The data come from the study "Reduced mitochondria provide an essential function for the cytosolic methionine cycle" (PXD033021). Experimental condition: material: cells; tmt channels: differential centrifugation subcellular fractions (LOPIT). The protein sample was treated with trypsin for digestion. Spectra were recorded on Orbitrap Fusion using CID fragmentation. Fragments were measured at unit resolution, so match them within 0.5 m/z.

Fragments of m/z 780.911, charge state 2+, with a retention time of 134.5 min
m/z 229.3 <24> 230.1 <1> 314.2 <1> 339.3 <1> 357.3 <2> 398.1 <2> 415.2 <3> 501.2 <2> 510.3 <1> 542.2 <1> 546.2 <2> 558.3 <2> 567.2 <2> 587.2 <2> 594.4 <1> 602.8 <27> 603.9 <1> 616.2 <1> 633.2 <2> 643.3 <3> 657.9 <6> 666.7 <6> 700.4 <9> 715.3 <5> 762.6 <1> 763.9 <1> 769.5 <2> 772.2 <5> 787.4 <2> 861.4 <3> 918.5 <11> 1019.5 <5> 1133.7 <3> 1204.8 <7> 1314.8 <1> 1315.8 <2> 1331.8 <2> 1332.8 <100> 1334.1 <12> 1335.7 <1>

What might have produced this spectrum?
[TMT6plex]-ELDISMTNAQPL 99%

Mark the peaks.
y2	229.3
y6	643.3
b4	700.4
b5	787.4
y8	861.4
b6	918.5
b7	1019.5
b8	1133.7
b9	1204.8
b10	1332.8